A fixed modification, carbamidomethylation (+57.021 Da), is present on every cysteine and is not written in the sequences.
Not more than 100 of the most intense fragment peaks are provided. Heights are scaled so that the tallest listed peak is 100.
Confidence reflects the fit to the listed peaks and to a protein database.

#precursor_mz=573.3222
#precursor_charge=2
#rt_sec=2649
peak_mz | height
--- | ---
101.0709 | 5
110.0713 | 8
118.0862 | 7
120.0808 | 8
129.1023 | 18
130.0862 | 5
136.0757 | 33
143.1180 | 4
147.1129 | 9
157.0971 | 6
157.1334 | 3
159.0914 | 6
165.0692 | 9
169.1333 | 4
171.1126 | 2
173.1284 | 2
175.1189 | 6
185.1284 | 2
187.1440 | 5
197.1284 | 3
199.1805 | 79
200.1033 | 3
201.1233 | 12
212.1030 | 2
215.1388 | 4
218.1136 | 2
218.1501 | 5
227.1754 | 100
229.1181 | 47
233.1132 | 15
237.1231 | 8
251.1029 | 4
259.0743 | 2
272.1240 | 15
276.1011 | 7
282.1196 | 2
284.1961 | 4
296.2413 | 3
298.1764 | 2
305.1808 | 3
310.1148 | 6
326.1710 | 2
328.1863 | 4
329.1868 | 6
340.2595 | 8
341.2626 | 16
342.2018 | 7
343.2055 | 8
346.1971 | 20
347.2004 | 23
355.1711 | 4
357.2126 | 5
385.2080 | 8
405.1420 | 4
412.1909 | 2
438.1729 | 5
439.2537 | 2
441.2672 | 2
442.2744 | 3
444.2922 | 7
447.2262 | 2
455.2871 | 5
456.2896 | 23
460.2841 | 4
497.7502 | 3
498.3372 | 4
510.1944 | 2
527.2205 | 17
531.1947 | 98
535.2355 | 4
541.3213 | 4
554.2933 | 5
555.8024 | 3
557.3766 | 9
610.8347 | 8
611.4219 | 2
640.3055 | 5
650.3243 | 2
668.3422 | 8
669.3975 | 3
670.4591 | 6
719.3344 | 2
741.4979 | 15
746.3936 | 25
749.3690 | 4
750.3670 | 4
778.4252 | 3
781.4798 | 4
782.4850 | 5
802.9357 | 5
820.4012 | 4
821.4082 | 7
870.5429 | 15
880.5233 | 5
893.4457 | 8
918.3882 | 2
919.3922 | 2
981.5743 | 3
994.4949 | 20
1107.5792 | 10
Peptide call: M[+15.9949]QEALLAVVR 80%
Precursor neutral mass: 1144.630 Da
Labelled peaks: 101.0709 Q immonium | 175.1189 y1 | 212.1030 b2-64 | 259.0743 b2-17 | 276.1011 b2 | 405.1420 b3 | 444.2922 y4 | 541.3213 p-64^2+ | 557.3766 y5 | 670.4591 y6 | 741.4979 y7 | 870.5429 y8 | 981.5743 y9-17

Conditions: Proteins were digested with trypsin. Instrument used: Orbitrap Exploris 480. Fragmentation used: HCD.